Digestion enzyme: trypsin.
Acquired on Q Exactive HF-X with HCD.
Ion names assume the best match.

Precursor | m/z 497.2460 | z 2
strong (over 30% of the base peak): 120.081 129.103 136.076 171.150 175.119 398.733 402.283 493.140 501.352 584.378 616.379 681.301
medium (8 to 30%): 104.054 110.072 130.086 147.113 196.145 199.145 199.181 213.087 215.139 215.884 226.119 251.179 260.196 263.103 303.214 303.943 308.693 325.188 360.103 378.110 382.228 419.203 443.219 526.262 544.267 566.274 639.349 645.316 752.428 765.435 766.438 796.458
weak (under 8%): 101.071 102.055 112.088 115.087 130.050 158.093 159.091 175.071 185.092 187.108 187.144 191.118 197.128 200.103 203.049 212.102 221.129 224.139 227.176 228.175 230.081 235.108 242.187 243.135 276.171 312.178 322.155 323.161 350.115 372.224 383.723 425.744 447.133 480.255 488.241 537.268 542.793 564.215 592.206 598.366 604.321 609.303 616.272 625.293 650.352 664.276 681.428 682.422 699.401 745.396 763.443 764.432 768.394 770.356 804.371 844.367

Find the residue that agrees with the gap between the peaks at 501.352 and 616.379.
The distance between the peaks is 115.027, which fits the residue mass of aspartate (D), 115.027.

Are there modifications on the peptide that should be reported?
Yes: cyclised carbamidomethylation on C1.

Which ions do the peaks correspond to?
m/z 175.119: y1 +R
m/z 303.214: y2 +K
m/z 402.283: y3 +V
m/z 501.352: y4 +V
m/z 251.179: y4^2
m/z 616.379: y5 +D
m/z 308.693: y5^2
m/z 763.443: y6 +F
m/z 382.228: y6^2
m/z 425.744: y7^2 +S
m/z 378.110: b3 +C[+39.9949]SF
m/z 493.140: b4 +D
m/z 592.206: b5 +V
m/z 158.093: y1-17
m/z 598.366: y5-18
m/z 360.103: b3-18
m/z 203.049: a2
m/z 350.115: a3
m/z 564.215: a5
m/z 488.241: precursor-18^2
m/z 112.088: imm. R-17
m/z 120.081: imm. F

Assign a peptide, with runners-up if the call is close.
- C[+39.9949]SFDVVKR (very likely)

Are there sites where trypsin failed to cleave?
1 left uncut: after K7.

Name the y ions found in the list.
y1, y2, y3, y4, y5, y6 and y7.

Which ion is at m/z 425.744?
At m/z 425.744 the ion is y7^2, which denotes the last 7 residues (SFDVVKR), charge 2+.

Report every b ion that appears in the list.
b3, b4 and b5.